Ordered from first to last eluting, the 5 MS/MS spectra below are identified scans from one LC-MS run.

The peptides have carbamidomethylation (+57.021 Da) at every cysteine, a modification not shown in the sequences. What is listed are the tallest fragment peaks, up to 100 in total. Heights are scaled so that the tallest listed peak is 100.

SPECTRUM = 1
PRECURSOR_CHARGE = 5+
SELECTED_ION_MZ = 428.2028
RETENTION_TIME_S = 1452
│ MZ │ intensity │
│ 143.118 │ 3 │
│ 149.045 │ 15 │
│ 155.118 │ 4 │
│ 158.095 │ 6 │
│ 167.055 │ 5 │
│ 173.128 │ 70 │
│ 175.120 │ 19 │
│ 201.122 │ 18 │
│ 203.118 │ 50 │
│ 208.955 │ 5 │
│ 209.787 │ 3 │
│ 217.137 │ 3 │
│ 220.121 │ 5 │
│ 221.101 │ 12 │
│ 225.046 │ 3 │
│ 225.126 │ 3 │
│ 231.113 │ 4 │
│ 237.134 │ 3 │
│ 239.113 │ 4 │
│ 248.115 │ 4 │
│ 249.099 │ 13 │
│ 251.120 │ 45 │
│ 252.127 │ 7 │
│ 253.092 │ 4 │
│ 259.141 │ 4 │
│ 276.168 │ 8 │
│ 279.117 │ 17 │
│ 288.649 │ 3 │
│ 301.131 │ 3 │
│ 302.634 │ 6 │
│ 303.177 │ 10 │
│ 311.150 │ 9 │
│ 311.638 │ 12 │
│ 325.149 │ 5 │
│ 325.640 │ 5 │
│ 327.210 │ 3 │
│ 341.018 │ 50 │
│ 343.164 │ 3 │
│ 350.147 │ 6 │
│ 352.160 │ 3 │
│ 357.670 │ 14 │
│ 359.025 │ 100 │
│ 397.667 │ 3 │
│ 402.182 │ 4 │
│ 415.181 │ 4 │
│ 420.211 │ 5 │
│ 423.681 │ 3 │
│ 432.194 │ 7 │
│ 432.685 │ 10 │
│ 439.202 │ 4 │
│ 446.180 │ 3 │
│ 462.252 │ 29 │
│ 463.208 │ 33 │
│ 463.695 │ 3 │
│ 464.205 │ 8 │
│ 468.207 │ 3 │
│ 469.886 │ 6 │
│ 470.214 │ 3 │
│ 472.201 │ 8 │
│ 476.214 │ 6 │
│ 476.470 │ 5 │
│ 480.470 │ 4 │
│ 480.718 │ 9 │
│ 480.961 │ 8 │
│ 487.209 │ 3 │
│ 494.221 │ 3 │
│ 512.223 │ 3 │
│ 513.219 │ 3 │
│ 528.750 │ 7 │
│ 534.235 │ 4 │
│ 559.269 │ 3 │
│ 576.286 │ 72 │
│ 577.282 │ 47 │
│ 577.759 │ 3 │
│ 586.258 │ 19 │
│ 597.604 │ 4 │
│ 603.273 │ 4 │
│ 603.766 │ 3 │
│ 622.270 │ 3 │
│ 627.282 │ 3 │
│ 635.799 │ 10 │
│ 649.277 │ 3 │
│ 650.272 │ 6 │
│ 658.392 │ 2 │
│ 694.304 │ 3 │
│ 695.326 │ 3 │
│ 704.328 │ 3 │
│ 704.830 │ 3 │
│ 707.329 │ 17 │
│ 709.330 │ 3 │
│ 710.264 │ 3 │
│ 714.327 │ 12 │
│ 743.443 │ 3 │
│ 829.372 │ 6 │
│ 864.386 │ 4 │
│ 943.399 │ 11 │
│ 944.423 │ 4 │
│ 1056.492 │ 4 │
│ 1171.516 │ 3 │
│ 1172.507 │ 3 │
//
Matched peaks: 175.120 y1, 276.168 y2, 462.252 y3, 577.282 y4, 714.327 y5, 357.670 y5^2, 829.372 y6, 415.181 y6^2, 943.399 y7, 472.201 y7^2, 1056.492 y8, 528.750 y8^2, 1171.516 y9, 586.258 y9^2, 635.799 y10^2, 704.328 y11^2, 469.886 y11^3, 201.122 b2, 158.095 y1-NH3, 259.141 y2-NH3, 559.269 y4-H2O, 463.208 y7-H2O^2, 463.695 y7-NH3^2, 627.282 y10-NH3^2, 695.326 y11-H2O^2, 173.128 a2, 343.164 internal DIN, 704.830 y11^2 isotope
Proposed sequence: SIQHTYHVDINDHDWTR
Match confidence: 0.99
Other contenders: none close

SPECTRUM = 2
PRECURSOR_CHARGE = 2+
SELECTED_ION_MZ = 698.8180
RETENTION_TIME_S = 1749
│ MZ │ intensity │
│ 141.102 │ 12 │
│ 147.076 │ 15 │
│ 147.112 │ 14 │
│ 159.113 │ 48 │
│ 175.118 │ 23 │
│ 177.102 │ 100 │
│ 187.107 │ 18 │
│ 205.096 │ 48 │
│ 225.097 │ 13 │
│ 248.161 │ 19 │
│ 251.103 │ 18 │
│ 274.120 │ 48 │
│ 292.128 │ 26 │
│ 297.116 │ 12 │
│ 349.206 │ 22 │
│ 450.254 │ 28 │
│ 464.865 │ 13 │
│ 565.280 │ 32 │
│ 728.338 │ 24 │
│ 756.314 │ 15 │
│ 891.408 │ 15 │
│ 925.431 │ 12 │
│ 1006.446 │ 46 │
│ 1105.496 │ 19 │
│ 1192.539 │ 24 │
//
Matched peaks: 147.112 y1, 248.161 y2, 349.206 y3, 450.254 y4, 565.280 y5, 728.338 y6, 891.408 y7, 1105.496 y9, 1192.539 y10, 205.096 b2, 292.128 b3, 274.120 b3-H2O, 177.102 a2, 159.113 internal SV-CO, 187.107 internal SV
Proposed sequence: GFSVDYYN[Deamidated]TTTK
Match confidence: 0.99
Other contenders: none close

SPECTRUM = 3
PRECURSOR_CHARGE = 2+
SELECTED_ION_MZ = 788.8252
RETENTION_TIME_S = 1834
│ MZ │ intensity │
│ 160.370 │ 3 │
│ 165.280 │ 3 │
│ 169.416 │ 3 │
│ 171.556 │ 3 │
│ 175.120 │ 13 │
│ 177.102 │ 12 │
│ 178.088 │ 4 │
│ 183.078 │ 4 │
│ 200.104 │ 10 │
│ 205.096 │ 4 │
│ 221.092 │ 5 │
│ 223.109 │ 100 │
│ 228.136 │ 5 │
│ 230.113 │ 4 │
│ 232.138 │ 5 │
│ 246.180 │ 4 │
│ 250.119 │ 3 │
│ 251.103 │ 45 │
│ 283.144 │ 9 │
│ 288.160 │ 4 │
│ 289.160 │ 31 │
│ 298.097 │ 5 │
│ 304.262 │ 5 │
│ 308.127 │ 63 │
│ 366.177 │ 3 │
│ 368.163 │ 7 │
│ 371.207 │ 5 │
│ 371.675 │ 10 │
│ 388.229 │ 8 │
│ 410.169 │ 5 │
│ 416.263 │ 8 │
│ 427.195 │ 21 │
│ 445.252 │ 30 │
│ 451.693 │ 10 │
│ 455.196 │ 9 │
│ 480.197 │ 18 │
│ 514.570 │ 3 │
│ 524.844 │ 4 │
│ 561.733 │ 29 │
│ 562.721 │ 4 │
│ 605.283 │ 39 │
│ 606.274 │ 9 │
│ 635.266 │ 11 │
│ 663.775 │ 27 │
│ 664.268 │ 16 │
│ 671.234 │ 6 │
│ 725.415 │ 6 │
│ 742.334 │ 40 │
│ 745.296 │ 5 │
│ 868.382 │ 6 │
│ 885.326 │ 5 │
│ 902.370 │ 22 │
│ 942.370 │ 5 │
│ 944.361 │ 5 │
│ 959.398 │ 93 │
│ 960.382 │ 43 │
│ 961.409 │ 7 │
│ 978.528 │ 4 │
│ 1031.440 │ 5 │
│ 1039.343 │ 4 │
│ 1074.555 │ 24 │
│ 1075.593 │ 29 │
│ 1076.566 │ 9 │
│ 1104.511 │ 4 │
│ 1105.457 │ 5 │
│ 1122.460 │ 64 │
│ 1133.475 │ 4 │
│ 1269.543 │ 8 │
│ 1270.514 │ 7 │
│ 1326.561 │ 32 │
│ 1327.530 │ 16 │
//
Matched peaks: 175.120 y1, 232.138 y2, 289.160 y3, 388.229 y4, 445.252 y5, 605.283 y6, 742.334 y7, 371.675 y7^2, 902.370 y8, 451.693 y8^2, 959.398 y9, 480.197 y9^2, 1122.460 y10, 561.733 y10^2, 1269.543 y11, 635.266 y11^2, 1326.561 y12, 663.775 y12^2, 745.296 y13^2, 251.103 b2, 308.127 b3, 455.196 b4, 371.207 y4-NH3, 942.370 y9-NH3, 223.109 a2, 177.102 internal GF-CO, 205.096 internal GF, 221.092 internal YG, 298.097 internal CH, 368.163 internal YGF
Proposed sequence: SYGFYGCHCGVGGR
Match confidence: 0.99
Other contenders: none close

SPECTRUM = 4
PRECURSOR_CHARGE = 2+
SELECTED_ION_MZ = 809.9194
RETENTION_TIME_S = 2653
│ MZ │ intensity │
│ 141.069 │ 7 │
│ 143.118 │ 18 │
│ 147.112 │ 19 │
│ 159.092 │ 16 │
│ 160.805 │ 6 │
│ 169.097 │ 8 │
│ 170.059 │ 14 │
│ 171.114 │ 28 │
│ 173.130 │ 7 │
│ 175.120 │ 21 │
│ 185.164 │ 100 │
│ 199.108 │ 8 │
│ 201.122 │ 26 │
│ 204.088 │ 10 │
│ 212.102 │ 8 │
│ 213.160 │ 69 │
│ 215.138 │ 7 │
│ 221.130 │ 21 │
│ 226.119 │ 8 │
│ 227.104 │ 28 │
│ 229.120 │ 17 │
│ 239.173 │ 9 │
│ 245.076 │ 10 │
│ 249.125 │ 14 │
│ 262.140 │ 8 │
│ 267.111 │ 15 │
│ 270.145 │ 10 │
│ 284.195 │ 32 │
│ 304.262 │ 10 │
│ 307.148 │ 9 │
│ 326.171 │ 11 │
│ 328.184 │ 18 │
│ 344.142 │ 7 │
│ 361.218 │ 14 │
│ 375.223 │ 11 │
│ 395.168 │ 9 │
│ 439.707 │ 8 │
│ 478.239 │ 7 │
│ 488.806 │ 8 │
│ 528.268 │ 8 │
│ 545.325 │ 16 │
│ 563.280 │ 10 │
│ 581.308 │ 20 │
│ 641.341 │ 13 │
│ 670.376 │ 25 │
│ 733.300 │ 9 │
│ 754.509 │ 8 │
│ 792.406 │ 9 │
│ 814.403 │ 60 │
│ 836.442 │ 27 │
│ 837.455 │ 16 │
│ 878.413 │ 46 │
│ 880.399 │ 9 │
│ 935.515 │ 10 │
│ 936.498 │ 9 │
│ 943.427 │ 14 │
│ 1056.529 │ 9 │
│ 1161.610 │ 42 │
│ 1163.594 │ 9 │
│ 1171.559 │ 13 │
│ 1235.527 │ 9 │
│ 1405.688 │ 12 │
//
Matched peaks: 147.112 y1, 262.140 y2, 375.223 y3, 545.325 y5, 836.442 y7, 935.515 y8, 1161.610 y10, 581.308 y10^2, 1405.688 y12, 213.160 b2, 185.164 a2, 284.195 internal GLL, 326.171 internal PEV, 344.142 internal VED
Proposed sequence: IVEDPEVYQGLLDK selected as M+1
Match confidence: 0.98
Other contenders: none close

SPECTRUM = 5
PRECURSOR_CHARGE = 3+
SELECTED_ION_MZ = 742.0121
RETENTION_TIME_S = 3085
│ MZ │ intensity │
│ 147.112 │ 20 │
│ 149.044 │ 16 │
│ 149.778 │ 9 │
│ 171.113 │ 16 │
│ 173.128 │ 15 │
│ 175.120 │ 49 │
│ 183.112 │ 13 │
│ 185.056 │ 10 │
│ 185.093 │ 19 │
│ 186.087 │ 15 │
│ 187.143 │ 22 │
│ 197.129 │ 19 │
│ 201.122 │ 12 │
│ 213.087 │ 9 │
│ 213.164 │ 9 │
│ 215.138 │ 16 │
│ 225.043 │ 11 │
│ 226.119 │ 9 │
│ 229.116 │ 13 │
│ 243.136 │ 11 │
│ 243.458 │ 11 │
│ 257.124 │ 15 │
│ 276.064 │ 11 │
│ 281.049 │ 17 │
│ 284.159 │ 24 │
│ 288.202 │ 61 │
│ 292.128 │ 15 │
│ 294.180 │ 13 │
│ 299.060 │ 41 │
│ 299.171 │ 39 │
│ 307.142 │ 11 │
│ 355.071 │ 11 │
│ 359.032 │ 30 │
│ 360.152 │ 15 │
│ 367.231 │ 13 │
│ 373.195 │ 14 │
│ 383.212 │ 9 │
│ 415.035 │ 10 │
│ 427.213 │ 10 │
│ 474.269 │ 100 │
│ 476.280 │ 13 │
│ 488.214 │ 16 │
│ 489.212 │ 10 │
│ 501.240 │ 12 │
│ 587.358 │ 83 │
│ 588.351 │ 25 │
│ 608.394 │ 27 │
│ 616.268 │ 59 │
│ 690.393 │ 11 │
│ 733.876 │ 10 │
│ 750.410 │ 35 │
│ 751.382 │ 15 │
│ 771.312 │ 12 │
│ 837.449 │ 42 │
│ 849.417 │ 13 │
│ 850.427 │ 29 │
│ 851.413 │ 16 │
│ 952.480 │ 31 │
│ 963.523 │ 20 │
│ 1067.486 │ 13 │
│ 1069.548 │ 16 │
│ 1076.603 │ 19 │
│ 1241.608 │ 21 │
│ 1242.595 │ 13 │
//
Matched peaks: 175.120 y1, 288.202 y2, 474.269 y4, 587.358 y5, 294.180 y5^2, 750.410 y6, 837.449 y7, 952.480 y8, 1067.486 y9, 213.087 b2, 360.152 b3, 488.214 b4, 616.268 b5, 185.093 a2, 171.113 internal LG, 187.143 internal TL-CO, 197.129 internal TL-H2O, 215.138 internal TL, 226.119 internal QP, 243.136 internal EL, 257.124 internal QQ
Proposed sequence: DPFQQPTLDNDDSYLGELR selected as M+1
Match confidence: 0.95
Other contenders: none close

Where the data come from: Species of origin: Homo sapiens. Experimental condition: material: spermatozoa; clinical group: healthy normozoospermic fertile. Protein cleavage by trypsin. These spectra were measured on Q Exactive HF.